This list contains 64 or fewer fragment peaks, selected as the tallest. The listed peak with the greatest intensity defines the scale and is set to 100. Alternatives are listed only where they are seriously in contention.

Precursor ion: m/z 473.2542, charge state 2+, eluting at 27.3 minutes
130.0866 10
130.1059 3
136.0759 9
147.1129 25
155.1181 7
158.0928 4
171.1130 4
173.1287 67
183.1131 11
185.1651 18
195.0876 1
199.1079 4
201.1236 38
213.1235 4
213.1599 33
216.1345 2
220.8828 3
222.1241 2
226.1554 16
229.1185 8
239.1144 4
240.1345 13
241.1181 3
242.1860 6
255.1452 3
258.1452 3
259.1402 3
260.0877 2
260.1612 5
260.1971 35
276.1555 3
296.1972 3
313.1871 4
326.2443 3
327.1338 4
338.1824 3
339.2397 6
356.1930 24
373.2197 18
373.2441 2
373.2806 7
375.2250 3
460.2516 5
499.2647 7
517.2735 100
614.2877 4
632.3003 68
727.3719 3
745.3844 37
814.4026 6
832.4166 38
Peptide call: LSLDGSPTR, confident
Molecular formula: C39H68N12O15
Calculated monoisotopic mass: 944.4927 Da
Intensity explained: 65%
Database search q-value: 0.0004
From protein: Kallikrein B1 (KLKB1, A0A5F5PM23)
Residues: 711-719
Protein's organism: Equus caballus
Neutral mass: 944.494 Da
Residues the ladder does not order: P7-R9
Interpreted peaks: y5 517.2735, y6 632.3003, a2 173.1287, y8 832.4166, b2 201.1236, y7 745.3844, y3-NH3 356.1930, y3 373.2197, b2-H2O 183.1131, int LD 229.1185, y5-H2O 499.2647, y8-H2O 814.4026, y4 460.2516, y1-NH3 158.0928, y6-H2O 614.2877, int PT 199.1079, int PT-CO 171.1130, y5++ 259.1402, b3-H2O 296.1972, y7-H2O 727.3719, int DGS 260.0877

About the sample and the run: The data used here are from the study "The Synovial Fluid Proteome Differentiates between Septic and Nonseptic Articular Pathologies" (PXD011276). The sample originates from Equus caballus. The sample was digested using trypsin. The measurements were made on Q Exactive.